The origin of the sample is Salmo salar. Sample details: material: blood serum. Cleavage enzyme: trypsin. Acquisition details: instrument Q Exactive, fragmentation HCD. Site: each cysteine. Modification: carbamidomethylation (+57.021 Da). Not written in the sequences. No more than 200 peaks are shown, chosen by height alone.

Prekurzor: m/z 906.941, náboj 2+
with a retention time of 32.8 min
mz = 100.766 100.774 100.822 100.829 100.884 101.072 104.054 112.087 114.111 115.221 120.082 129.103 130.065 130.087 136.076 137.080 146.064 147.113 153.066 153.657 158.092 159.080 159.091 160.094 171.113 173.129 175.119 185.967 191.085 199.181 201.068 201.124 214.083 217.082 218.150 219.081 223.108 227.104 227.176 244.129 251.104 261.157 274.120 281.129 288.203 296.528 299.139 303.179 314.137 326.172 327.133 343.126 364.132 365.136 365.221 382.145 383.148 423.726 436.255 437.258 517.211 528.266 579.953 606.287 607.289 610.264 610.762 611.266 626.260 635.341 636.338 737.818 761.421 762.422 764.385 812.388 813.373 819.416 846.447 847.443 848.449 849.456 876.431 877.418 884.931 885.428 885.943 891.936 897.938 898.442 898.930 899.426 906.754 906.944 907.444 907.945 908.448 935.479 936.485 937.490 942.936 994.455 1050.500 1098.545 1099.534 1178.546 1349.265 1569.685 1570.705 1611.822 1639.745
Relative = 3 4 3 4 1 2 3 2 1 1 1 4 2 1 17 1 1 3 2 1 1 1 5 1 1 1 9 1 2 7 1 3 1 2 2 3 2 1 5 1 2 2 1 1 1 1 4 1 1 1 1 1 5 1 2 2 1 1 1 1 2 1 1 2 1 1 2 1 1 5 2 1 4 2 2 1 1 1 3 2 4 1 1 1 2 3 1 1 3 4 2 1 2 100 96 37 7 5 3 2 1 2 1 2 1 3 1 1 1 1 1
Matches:
1) IILSADETEMSVAQQR plus a sodium ion in place of a proton (+21.982 Da), site not determined	0.40
2) other	0.60
Labelled peaks: 101.072 imm Q, 104.054 imm M, 112.087 imm R-NH3, 158.092 y1-NH3, 175.119 y1, 199.181 a2, 227.176 b2, 303.179 y2, 635.341 b6, 764.385 b7, 819.416 y7, 897.938 precursor-H2O++, 898.442 precursor-NH3++, 906.944 precursor++, 907.444 precursor++ 13C, 907.945 precursor++ 13C2, 908.448 precursor++ 13C3, 1178.546 y10, 1569.685 y14-NH3